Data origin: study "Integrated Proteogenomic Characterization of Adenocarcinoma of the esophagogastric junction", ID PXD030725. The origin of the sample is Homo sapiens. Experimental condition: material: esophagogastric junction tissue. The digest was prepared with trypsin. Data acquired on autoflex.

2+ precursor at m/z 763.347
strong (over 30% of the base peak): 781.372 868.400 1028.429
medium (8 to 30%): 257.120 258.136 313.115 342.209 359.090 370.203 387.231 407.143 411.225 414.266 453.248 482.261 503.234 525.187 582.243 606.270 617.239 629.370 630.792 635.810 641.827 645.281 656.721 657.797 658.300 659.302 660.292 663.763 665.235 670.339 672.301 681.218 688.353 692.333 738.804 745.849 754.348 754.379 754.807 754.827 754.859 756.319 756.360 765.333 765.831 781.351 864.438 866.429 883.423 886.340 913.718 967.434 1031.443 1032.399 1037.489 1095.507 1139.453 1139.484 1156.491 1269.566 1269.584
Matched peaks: 257.120 -> b3 | 370.203 -> b4 | 411.225 -> y3 | 482.261 -> y4 | 658.300 -> b6 | 754.348 -> p-H2O++ | 754.827 -> p-NH3++ | 781.372 -> y7 | 868.400 -> y8 | 1028.429 -> y9 | 1139.453 -> y10-NH3 | 1156.491 -> y10 | 1269.584 -> y11
Peptide candidates:
  (+57.02)-AGALQC(+57.02)SPSDAYTK (confidence 0.70)
Measured neutral mass: 1524.679 Da